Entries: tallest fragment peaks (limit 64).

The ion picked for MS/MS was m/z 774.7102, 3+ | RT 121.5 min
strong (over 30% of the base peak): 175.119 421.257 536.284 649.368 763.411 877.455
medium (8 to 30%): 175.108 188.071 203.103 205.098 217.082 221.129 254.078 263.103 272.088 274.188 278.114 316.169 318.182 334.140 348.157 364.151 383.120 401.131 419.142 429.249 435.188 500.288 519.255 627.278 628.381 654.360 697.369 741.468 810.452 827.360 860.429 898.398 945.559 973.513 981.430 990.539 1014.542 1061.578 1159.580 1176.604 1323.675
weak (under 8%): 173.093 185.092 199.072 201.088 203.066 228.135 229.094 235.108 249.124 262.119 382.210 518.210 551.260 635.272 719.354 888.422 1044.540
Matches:
1. TTYNFAEATFDALNNLN[+0.9840]FVR - 99%
Precursor error: +5.3 ppm; Bonds covered: 15 of 19; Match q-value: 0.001; Protein match: Small ribosomal subunit protein uS5 (rps5, Q6LXD3); Protein's organism: Methanococcus maripaludis; Precursor neutral mass: 2321.109 Da
Fragment matches:
173.09  internal-AT
175.11  a2
175.12  y1
185.09  b2-H2O
201.09  internal-AE
203.10  b2
221.13  internal-TF-CO
228.14  internal-LN
229.09  internal-NN
235.11  internal-FD-CO
249.12  internal-TF
262.12  internal-NF
263.10  internal-FD
274.19  y2
278.11  internal-YN
334.14  internal-FDA
348.16  b3-H2O
364.15  internal-TFD
382.21  y6(2+)
421.26  y3
435.19  internal-ATFD
519.26  y4-NH3
536.28  y4
627.28  b5
649.37  y5
763.41  y6
827.36  b7
860.43  y7-NH3
877.46  y7
898.40  b8
973.51  y8-NH3
981.43  b9-H2O
990.54  y8
1044.54  y9-NH3
1061.58  y9
1159.58  y10-NH3
1176.60  y10
1323.68  y11

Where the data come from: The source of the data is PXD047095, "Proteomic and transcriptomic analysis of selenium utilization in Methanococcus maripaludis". The analysed material came from Methanococcus maripaludis. Enzyme: trypsin. The measurements used Q Exactive as the mass spectrometer and HCD for fragmentation.